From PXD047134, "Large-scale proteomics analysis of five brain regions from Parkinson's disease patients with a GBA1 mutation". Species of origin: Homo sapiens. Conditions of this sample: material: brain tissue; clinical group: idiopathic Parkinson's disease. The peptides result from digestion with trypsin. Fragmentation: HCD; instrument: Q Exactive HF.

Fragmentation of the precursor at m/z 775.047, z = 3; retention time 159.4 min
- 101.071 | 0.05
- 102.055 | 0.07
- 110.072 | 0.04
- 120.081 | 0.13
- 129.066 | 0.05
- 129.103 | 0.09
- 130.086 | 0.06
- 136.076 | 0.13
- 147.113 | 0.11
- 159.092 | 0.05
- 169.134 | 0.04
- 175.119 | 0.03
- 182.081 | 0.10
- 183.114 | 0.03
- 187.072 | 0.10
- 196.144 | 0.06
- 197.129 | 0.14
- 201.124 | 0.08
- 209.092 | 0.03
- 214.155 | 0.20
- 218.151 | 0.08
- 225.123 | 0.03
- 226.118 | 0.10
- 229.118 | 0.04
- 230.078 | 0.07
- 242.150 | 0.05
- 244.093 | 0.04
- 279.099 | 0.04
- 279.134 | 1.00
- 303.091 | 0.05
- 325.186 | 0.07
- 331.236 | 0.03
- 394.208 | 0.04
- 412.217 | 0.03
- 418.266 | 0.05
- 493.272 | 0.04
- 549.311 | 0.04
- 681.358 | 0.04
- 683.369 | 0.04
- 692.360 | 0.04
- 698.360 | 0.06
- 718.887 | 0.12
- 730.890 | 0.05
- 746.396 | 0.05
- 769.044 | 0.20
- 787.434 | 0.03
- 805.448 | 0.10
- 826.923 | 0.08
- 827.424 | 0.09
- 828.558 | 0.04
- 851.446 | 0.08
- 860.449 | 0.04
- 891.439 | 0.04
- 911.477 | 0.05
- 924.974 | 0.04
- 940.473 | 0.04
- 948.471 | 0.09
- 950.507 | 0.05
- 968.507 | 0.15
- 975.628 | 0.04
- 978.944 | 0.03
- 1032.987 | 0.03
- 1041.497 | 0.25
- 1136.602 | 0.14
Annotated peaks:
y1: 147.11
y2: 218.15
y3: 331.24
y4: 418.27
y5: 549.31
y12 2+: 718.89
y14 2+: 826.92
y15 2+: 891.44
y16 2+: 948.47
y18 2+: 1041.50
b2: 242.15
y1-H2O: 129.10
y1-NH3: 130.09
y2-NH3: 201.12
y18-NH3 2+: 1032.99
b2-NH3: 225.12
a1: 101.07
a2: 214.16
precursor-H2O 3+: 769.04
imm. E: 102.06
imm. F: 120.08
y14 2+ isotope: 827.42
First choice: QIGENETDERFQDVLMSLAK
Match confidence: 99%
Intensity explained: 36%
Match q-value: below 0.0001
Source protein: Talin-2 (TLN2, Q9Y4G6)
Species: Homo sapiens
Order not shown by the fragments: Q1-I2, G3-E4, T7-D8, E9-L15